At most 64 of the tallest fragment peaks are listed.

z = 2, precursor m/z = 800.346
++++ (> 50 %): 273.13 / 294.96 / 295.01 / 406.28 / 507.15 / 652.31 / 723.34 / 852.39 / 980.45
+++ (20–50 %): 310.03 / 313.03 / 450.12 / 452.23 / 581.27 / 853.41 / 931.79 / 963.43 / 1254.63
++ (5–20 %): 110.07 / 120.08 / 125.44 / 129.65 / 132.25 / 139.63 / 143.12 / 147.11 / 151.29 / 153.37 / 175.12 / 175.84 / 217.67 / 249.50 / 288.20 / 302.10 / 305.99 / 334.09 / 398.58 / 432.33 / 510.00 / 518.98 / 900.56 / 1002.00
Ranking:
* (+43.01)-M(+15.99)VC(+57.02)GIQEAAENYR - probable
Molecular formula: C64H102N20O24S2
Calculated monoisotopic mass: 1598.6817 Da
Backbone bonds with an ion: 7 of 12
Protein: Probable E3 ubiquitin-protein ligase TRIML2 (TRIML2, Q8N7C3)
Taxon: Homo sapiens
Observed mass: 1598.677 Da
Stretches of unproven order: M1-I5, N11-Y12
Labelled peaks:
  175.12 y1
  452.23 y3
  581.27 y4
  652.31 y5
  723.34 y6
  852.39 y7
  963.43 y8-NH3
  980.45 y8

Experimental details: This sample is of Homo sapiens origin. Ions fragmented via HCD.